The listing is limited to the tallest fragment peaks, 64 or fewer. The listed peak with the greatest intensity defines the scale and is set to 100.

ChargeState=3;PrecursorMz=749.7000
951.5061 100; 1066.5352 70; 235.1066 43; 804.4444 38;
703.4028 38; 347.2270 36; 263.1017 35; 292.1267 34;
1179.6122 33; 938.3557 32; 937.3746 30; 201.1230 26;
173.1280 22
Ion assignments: y3 +TVK (347.2270) | y6 +ENI (703.4028) | y7 +T (804.4444) | y8 +F (951.5061) | y9 +D (1066.5352) | y10 +L (1179.6122) | b2 +FD (263.1017) | b8-H2O (937.3746) | b8-NH3 (938.3557) | a2 (235.1066) | TV-CO internal (173.1280) | TV internal (201.1230) | YQ internal (292.1267)
ID: FDYQDGQTILDFTENITVK [90%]
Molecular formula: C101H151N23O35
Calculated monoisotopic mass: 2246.0743 Da
Protein match: SRPBCC family protein (IGS65_007940, A0AAX1K1N2)
Measured neutral mass: 2246.078 Da
Order not fixed by the main ion series: F1-D2, Y3-I9, E14-I16, T17-K19

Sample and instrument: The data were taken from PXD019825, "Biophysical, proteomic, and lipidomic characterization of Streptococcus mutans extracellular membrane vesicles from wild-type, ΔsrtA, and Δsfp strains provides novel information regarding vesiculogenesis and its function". The specimen is from Streptococcus mutans serotype C. Recorded for this sample: material: cytoplasmic membrane; medium: Terleckyj defined medium; genotype: sfp deletion. Proteolysis was carried out with trypsin. Data acquired on Q Exactive HF.